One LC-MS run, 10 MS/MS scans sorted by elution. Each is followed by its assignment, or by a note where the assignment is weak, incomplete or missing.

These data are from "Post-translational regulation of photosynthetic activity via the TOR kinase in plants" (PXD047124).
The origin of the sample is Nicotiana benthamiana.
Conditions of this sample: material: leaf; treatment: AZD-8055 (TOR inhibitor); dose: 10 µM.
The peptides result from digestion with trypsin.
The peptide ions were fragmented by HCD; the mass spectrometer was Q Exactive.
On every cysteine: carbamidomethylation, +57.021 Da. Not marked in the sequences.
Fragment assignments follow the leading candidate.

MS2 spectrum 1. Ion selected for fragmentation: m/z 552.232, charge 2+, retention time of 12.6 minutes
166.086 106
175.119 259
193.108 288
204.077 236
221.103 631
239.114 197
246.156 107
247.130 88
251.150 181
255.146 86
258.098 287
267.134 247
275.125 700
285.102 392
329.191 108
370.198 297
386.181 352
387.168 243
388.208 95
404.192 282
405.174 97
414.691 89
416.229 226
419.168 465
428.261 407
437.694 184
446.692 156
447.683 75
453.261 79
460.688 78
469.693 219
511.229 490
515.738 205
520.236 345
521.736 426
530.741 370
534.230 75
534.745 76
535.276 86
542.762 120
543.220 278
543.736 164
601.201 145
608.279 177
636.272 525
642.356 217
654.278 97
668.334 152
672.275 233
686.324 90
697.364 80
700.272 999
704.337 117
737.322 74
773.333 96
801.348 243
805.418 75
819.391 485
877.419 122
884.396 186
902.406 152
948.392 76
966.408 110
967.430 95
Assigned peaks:
* 166.086 = y1+
* 267.134 = y2+
* 404.192 = y3+
* 704.337 = y7+
* 285.102 = b2+
* 601.201 = b6+
* 700.272 = b7+
* 419.168 = b8++
* 469.693 = b9++
* 386.181 = y3-H2O+
* 686.324 = y7-H2O+
* 801.348 = y8-H2O+
* 902.406 = y9-CH4SO+
* 948.392 = y9-H2O+
* 221.103 = b2-CH4SO+
* 636.272 = b7-CH4SO+
* 773.333 = b8-CH4SO+
* 460.688 = b9-H2O++
* 672.275 = a7+
* 520.236 = precursor-CH4SO++
Call: HM(ox)DGSGVHTF, probability 99%
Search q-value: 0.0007
Order taken from the database: H1-M2, G4-G6

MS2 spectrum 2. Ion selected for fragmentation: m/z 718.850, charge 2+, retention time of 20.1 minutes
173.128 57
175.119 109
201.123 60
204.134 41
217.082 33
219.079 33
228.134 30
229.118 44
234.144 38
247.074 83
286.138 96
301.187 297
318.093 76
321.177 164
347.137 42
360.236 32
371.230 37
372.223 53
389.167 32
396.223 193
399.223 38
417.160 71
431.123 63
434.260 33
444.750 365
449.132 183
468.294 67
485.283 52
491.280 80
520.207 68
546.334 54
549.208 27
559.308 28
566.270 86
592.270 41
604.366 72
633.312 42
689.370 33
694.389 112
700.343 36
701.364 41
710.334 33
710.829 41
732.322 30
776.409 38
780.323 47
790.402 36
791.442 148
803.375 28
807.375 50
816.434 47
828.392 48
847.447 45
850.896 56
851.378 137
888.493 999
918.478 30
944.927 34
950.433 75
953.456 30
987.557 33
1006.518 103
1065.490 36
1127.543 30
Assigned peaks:
* 175.119 = y1+
* 468.294 = y4+
* 694.389 = y6+
* 791.442 = y7+
* 396.223 = y7++
* 888.493 = y8+
* 444.750 = y8++
* 987.557 = y9+
* 247.074 = b2+
* 449.132 = b4+
* 485.283 = y9-H2O++
* 431.123 = b4-H2O+
* 219.079 = a2+
* 318.093 = internal-DSD
* 417.160 = internal-DSDV
Call: MDSDVPPPEPVPR at M+1, probability 99%
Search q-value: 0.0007
Order taken from the database: M1-D2, S3-D4, P8-E9, P10-P12

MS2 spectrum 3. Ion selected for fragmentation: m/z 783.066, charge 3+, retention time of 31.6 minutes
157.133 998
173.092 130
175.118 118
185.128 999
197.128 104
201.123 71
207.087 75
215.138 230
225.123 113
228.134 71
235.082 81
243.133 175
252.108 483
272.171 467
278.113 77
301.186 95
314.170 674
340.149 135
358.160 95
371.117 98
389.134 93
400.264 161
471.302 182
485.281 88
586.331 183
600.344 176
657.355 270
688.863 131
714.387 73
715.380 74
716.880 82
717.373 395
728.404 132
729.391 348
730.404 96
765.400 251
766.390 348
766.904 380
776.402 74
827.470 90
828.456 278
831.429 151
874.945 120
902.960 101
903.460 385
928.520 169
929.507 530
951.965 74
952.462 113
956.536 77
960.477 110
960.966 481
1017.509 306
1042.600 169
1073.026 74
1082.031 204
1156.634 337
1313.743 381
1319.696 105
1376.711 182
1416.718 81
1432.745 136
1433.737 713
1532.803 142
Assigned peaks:
* 175.118 = y1+
* 272.171 = y2+
* 400.264 = y3+
* 471.302 = y4+
* 600.344 = y5+
* 729.391 = y6+
* 828.456 = y7+
* 929.507 = y8+
* 1042.600 = y9+
* 1156.634 = y10+
* 1319.696 = y11+
* 1376.711 = y12+
* 688.863 = y12++
* 1433.737 = y13+
* 717.373 = y13++
* 1532.803 = y14+
* 766.904 = y14++
* 831.429 = y15++
* 874.945 = y16++
* 903.460 = y17++
* 960.966 = y18++
* 1017.509 = y19++
* 1082.031 = y20++
* 185.128 = b2+
* 314.170 = b3+
* 1416.718 = y13-NH3+
* 951.965 = y18-H2O++
* 952.462 = y18-NH3++
* 1073.026 = y20-H2O++
* 157.133 = a2+
* 197.128 = internal-LT-H2O
* 201.123 = internal-TV
* 215.138 = internal-LT
* 225.123 = internal-LE-H2O
* 228.134 = internal-NL
* 243.133 = internal-LE
* 278.113 = internal-YN
* 340.149 = internal-ELD-H2O
* 358.160 = internal-ELD
Call: ALELDGSEVGGYNLTVQ(deam)EAKPR, probability 95%
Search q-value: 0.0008
Order taken from the database: A1-L2

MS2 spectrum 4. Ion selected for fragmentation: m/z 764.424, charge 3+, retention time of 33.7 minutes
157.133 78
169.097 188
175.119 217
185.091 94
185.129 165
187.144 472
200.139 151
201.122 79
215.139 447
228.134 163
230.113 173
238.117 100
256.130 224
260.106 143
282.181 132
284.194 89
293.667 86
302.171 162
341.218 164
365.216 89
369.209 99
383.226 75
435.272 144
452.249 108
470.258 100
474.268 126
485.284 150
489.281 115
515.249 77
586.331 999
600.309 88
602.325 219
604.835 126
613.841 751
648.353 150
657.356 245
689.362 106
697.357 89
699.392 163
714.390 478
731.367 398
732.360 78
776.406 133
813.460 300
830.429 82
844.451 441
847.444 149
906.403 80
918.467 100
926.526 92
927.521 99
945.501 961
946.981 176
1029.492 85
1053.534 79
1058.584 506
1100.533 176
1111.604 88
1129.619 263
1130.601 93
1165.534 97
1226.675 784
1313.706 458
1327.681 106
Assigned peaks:
* 918.467 = y18++
* 946.981 = y19++
* 185.129 = b2+
* 284.194 = b3+
* 157.133 = a2+
Call: IAVLGGSHGGFLTTHLIGQAPDK at M+2, probability 35%

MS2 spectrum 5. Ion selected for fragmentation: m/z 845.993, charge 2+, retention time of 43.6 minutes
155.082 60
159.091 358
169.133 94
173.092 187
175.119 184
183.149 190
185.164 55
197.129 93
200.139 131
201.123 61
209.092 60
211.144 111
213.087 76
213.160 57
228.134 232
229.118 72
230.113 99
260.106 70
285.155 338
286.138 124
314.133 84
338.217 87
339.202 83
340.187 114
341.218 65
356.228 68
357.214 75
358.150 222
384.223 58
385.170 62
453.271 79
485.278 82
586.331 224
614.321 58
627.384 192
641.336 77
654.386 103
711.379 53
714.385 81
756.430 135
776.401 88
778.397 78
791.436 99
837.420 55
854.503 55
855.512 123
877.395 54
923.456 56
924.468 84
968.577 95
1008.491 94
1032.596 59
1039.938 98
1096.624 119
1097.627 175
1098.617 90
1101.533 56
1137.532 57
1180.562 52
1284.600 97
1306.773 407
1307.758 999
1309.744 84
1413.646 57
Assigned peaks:
* 175.119 = y1+
* 627.384 = y5+
* 756.430 = y6+
* 968.577 = y8+
* 1097.627 = y9+
* 1307.758 = y11+
* 654.386 = y11++
* 228.134 = b2+
* 285.155 = b3+
* 384.223 = b4+
* 200.139 = a2+
* 356.228 = a4+
* 340.187 = internal-PIE
* 453.271 = internal-PIEL
Call: INGVPIELVQ(deam)PEILR, probability 99%
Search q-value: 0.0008
Order taken from the database: I1-N2, P5-I6, L8-V9, P11-L14

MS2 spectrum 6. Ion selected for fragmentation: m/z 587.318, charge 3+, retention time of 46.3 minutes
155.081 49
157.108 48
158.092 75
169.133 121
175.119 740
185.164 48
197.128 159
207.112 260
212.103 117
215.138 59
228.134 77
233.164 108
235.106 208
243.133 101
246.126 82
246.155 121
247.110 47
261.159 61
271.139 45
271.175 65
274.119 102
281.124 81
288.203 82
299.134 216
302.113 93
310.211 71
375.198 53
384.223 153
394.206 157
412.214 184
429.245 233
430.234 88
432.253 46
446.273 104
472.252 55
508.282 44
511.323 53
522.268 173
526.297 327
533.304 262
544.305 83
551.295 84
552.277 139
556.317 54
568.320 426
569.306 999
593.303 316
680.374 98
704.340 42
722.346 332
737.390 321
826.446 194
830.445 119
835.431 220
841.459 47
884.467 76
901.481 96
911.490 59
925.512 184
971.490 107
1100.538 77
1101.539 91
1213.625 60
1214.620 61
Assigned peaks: none made
Call: no peptide assigned

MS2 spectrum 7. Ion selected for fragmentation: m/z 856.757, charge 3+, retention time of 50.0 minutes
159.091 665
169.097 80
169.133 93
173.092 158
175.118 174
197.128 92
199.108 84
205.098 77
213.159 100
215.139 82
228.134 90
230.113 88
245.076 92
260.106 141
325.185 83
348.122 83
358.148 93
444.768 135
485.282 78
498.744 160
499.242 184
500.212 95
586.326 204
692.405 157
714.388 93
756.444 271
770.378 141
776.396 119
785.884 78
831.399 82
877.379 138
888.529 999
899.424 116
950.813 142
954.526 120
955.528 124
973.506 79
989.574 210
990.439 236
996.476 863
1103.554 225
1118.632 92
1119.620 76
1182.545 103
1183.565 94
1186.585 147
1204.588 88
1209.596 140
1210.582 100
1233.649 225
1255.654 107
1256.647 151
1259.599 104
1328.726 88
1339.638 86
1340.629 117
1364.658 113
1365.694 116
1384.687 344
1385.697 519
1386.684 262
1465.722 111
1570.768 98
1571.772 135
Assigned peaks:
* 175.118 = y1+
* 692.405 = y5+
* 888.529 = y7+
* 444.768 = y7++
* 989.574 = y8+
* 1233.649 = y10+
* 1465.722 = y12+
* 877.379 = b7+
* 1103.554 = b9+
* 1204.588 = b10+
* 1186.585 = b10-H2O+
* 325.185 = internal-PVQ
* 348.122 = internal-TMD
Call: YSQHFVDLLTMDETPVQYLLR, probability 90%
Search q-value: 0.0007
Order taken from the database: Y1-D7, D12-E13, P15-V16, Q17-L20

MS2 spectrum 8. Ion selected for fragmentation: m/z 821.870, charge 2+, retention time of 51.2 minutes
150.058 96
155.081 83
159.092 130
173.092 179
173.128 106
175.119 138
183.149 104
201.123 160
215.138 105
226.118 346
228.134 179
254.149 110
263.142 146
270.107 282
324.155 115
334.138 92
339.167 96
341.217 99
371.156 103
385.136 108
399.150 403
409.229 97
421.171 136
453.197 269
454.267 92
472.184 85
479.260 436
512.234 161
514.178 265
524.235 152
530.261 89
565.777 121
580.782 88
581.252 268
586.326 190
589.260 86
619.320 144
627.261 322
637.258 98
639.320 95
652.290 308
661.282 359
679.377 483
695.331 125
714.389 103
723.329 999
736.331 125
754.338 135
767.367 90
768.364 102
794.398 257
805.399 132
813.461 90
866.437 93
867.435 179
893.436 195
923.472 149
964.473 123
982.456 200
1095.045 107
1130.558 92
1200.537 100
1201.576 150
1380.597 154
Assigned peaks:
* 150.058 = y1+
* 263.142 = y2+
* 661.282 = y6+
* 754.338 = b7+
* 867.435 = b8+
* 982.456 = b9+
* 1380.597 = b13+
* 589.260 = b6-H2O+
* 736.331 = b7-H2O+
Call: VSFADSFIDPGDEIM, probability 90%
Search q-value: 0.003
Order taken from the database: V1-F7, P10-E13

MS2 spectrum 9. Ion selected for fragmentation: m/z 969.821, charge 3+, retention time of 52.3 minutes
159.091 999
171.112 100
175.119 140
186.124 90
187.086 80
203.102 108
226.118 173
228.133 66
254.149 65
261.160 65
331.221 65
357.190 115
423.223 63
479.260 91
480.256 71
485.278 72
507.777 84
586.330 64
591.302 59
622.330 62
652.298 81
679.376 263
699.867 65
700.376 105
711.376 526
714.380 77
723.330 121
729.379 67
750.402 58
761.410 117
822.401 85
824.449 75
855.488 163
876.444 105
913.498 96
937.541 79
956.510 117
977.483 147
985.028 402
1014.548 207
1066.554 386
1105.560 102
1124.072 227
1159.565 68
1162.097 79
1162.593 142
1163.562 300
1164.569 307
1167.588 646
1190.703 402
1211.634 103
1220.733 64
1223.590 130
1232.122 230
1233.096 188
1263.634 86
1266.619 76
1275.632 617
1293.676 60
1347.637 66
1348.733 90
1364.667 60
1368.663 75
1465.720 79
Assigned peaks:
* 175.119 = y1+
* 331.221 = y2+
* 913.498 = y7+
* 1014.548 = y8+
* 507.777 = y8++
* 855.488 = y15++
* 956.510 = y17++
* 985.028 = y18++
* 1066.554 = y19++
* 1124.072 = y20++
* 1167.588 = y21++
* 1275.632 = y23++
* 1368.663 = y24++
* 171.112 = b2+
* 357.190 = b3+
* 1223.590 = y22-NH3++
* 1266.619 = y23-H2O++
* 159.091 = imm. W
Call: GLWSESDYGSDVIVGVLDTGIWPERR at M+1, probability 99%
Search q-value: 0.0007
Order taken from the database: G1-L2, S4-E5, S10-D11, V12-D18, G20-E24

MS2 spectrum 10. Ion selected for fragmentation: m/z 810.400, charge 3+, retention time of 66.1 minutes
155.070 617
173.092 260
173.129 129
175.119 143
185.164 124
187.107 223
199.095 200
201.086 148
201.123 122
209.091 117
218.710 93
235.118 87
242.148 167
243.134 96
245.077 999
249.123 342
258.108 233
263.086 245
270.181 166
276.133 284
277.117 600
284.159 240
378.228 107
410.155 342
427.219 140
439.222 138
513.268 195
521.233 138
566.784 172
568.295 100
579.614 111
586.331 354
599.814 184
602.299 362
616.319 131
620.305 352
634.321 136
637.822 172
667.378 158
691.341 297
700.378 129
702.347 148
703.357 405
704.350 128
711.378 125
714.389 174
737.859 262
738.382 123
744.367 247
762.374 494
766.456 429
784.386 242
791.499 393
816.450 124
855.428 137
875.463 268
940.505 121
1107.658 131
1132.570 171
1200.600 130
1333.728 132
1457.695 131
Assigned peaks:
* 263.086 = y2+
* 410.155 = y3+
* 276.133 = b2+
* 521.233 = b5+
* 620.305 = b6+
* 691.341 = b7+
* 762.374 = b8+
* 875.463 = b9+
* 1132.570 = b11+
* 245.077 = y2-H2O+
* 602.299 = b6-H2O+
* 744.367 = b8-H2O+
* 1457.695 = b15-NH3+
* 242.148 = internal-AVA
* 270.181 = internal-LVG
Call: FQSSAVAALQEAAEAYLVGLFED, probability 90%
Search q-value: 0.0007
Order taken from the database: F1-Q2, S3-A5, Q10-E11, A12-L20, E22-D23